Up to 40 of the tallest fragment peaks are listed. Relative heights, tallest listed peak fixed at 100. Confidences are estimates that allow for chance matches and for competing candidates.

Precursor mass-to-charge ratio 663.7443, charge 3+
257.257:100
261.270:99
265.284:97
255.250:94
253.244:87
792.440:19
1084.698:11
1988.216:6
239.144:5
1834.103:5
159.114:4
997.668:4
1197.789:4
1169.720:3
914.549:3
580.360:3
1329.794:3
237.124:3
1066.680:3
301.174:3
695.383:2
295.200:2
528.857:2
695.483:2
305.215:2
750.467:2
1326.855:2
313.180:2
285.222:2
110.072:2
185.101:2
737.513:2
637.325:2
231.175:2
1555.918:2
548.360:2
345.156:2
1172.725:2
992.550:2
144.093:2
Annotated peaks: 580.360 = y2, 695.383 = y3, 792.440 = y4, 992.550 = y6, 737.513 = b1, 997.668 = b3, 1084.698 = b4, 1197.789 = b5, 1066.680 = b4-H2O, 305.215 = whole tag
Interpretation: (tmtpro)-K(tmtpro)IFSIPDEK(tmtpro) (fairly confident, 90%)
Formula: C74[13C]21H156N14[15N]6O24 | Calculated monoisotopic mass: 1988.2128 Da | Mass error: -0.9 ppm | Intensity explained: 9% | Cleavages seen: 6 of 8 | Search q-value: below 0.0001 | Precursor neutral mass: 1988.211 Da

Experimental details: The sample is from Cricetulus griseus. Sample details: run type: fraction series; strain: CHO-K1 GS; material: cells; extract: tryptic peptides, high pH reversed-phase fraction; fraction: fraction 4. Digestion: trypsin. Tandem mass spectra were obtained on timsTOF Pro.